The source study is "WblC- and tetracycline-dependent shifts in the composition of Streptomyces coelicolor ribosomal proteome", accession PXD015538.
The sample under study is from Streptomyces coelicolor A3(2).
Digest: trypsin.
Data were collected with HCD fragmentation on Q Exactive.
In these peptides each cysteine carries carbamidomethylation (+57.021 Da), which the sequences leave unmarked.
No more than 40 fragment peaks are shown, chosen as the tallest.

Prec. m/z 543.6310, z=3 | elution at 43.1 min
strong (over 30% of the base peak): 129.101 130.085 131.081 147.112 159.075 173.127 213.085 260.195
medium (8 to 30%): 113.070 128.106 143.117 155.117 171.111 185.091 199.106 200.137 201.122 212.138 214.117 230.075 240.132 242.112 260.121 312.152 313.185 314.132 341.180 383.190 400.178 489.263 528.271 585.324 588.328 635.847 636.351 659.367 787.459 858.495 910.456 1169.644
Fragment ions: 129.10 = y1-H2O, 130.09 = y1-NH3, 131.08 = a2, 143.12 = internal VA-CO, 147.11 = y1, 159.08 = b2, 171.11 = internal VA, 173.13 = internal TV-CO, 185.09 = internal PD-CO, 199.11 = internal TP, 200.14 = internal AK, 201.12 = internal TV, 213.09 = internal PD, 214.12 = internal VN, 230.08 = internal ND, 242.11 = b3-H2O, 260.12 = b3, 260.20 = y2, 312.15 = internal PDV, 314.13 = internal TPD, 341.18 = b4-H2O, 383.19 = internal PDVA, 400.18 = internal AVND, 489.26 = y4, 585.32 = y11(2+), 588.33 = y5, 635.85 = y12(2+), 636.35 = y12(2+) M+1, 659.37 = y6, 787.46 = y7, 858.50 = y8, 1169.64 = y11
Sequences that fit: {"TGTVTPDVAKAVNDIK": "99%"}
Modified residues: none
Calculated monoisotopic mass: 1627.8781 Da
Error: -4.2 ppm
Cleavages seen: 11 of 15
Source protein: Large ribosomal subunit protein uL1 (rplA, P48950)
Residues: 142-157
Protein's organism: Streptomyces coelicolor